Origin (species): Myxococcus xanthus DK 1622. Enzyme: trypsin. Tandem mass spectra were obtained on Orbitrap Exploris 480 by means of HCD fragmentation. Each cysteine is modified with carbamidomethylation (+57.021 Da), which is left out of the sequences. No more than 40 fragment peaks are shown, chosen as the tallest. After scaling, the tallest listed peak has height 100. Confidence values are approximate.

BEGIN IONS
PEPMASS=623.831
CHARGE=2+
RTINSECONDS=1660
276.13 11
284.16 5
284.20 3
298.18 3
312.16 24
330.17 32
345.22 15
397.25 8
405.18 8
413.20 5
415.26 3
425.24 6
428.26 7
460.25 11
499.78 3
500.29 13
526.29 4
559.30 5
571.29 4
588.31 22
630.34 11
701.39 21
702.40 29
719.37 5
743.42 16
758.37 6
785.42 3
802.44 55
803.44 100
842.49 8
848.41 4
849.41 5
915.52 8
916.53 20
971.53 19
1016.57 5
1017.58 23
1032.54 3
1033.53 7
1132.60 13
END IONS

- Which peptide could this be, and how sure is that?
  FQEVLAMPGVR (0.90)

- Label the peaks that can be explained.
  * 276.13 = b2
* 405.18 = b3
* 428.26 = y4
* 559.30 = y5
* 630.34 = y6
* 743.42 = y7
* 842.49 = y8
* 971.53 = y9
Probably mixed in: LDTITLQDLGR, 2+, precursor 622.85. Ions: b3 330.17, y3 345.22, y4 460.25, y5 588.31, y6 701.39, y7 802.44, y8 915.52, y9 1016.57